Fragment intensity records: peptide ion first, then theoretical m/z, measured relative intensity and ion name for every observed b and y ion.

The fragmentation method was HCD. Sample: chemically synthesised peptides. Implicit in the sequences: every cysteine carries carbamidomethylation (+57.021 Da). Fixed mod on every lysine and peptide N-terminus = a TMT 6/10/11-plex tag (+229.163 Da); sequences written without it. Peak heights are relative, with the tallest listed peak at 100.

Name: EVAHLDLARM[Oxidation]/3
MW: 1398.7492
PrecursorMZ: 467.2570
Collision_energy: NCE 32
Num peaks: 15
166.053 1 y1
333.692 31 b4^2+
359.213 6 b1
390.234 3 b5^2+
393.191 3 y3
436.226 3 y7^2+
447.748 22 b6^2+
458.281 23 b2
504.290 4 b7^2+
506.276 10 y4
529.318 100 b3
539.808 3 b8^2+
621.302 23 y5
666.377 16 b4
734.387 14 y6

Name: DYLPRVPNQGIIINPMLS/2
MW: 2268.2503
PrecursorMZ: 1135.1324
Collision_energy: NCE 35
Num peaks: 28
219.134 3 y2
345.197 17 b1
350.174 2 y3
447.227 16 y4
508.260 11 b2
561.270 3 y5
621.345 11 b3
656.864 2 b9^2+
685.375 13 b10^2+
741.917 55 b11^2+
798.459 74 b12^2+
855.001 42 b13^2+
874.498 4 b5
912.022 100 b14^2+
957.544 2 y9
960.549 13 b15^2+
973.567 3 b6
1026.069 18 b16^2+
1082.611 9 b17^2+
1184.662 2 b8
1312.721 2 b9
1369.743 2 b10
1482.827 5 b11
1595.911 6 b12
1648.920 3 y15
1708.995 5 b13
1823.038 7 b14
1925.068 1 y17

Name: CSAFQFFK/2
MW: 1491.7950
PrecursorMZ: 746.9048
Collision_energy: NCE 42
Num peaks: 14
376.276 98 y1
390.201 100 b1
477.233 73 b2
523.344 49 y2
548.270 83 b3
670.413 32 y3
695.338 48 b4
798.471 12 y4
823.397 52 b5
945.540 8 y5
970.465 13 b6
1016.577 4 y6
1103.609 5 y7
1117.534 3 b7

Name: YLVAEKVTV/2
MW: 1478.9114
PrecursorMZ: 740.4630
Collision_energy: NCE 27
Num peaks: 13
393.234 45 b1
506.318 35 b2
581.865 33 b6^2+
605.386 40 b3
631.400 100 b7^2+
675.460 18 y4
676.423 15 b4
681.924 71 b8^2+
804.503 13 y5
805.466 18 b5
875.540 28 y6
974.608 21 y7
1087.692 20 y8